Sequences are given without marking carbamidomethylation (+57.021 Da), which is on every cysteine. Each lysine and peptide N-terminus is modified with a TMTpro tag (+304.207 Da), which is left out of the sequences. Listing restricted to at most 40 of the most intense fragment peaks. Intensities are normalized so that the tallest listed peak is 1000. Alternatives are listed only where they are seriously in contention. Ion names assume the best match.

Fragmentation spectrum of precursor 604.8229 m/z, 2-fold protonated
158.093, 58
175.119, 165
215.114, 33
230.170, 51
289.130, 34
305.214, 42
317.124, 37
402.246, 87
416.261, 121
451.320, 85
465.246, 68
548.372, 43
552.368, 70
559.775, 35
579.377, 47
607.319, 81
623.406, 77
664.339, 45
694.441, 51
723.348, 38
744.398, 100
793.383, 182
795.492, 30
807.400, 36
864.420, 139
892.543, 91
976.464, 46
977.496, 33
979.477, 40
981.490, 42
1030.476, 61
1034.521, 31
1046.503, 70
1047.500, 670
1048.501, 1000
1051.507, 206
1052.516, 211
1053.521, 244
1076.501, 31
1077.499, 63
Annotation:
158.09: y1-NH3
175.12: y1
215.11: y2-NH3
305.21: whole tag
416.26: y4
465.25: b1
607.32: b3
664.34: b4
744.40: y8
793.38: b5
864.42: b6
977.50: b7
1034.52: b8
Potential peptides: {"CAAGEALGR": "near certain"}
Molecular formula: C43[13C]7H86N14[15N]2O16S | Calculated mass: 1207.6304 Da | Precursor error: +0.7 ppm | Bonds covered: 7 of 8 | Protein: HEAT repeat-containing protein 5B (Heatr5b, Q8C547) | Location: 870-878 | Organism: Mus musculus | Residues whose order the peaks leave open: none

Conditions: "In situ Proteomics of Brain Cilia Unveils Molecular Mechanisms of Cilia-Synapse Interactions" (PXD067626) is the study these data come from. Species of origin: Mus musculus. Recorded for this sample: extract: streptavidin-enriched biotinylated proteins; fraction: fraction 4. Cleaved with trypsin. The peptide ions were fragmented by HCD.